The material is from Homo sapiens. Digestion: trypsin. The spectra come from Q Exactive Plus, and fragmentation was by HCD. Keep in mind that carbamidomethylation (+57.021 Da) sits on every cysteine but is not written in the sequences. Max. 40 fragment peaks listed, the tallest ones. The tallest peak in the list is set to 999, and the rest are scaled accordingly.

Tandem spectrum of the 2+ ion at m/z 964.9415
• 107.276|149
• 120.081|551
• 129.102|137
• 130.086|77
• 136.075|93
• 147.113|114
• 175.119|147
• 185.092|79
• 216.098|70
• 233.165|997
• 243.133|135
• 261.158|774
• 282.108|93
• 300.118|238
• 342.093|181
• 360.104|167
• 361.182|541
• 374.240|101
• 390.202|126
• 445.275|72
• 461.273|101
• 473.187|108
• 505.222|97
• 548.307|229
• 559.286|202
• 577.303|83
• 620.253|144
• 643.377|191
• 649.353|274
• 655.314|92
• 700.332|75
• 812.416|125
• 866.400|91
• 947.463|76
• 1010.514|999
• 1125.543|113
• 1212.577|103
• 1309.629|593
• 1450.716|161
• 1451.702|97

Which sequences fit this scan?
#1 FLEDDPSDPTYTSSLGGK (confident, 99%)

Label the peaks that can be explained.
120.081 (Imm-F), 129.102 (y1-H2O), 130.086 (y1-NH3), 136.075 (Imm-Y), 147.113 (y1), 185.092 (int. PS), 233.165 (a2), 243.133 (int. LE), 261.158 (b2), 282.108 (int. DPS-H2O), 300.118 (int. DPS), 342.093 (int. EDD-H2O), 360.104 (int. EDD), 374.240 (y4), 390.202 (b3), 461.273 (y5), 473.187 (int. LEDD), 548.307 (y6), 620.253 (b5), 649.353 (y7), 655.314 (y13 2+), 812.416 (y8), 1010.514 (y10), 1125.543 (y11), 1212.577 (y12), 1309.629 (y13)

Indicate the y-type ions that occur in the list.
y1, y4, y5, y6, y7, y8, y10, y11, y12 and y13.

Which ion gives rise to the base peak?
The ion y10 accounts for m/z 1010.514: the last 10 residues (PTYTSSLGGK), charge 1+.

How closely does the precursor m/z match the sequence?
Theoretical m/z = 964.9416, thus error = -0.1 ppm.

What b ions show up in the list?
b2, b3 and b5.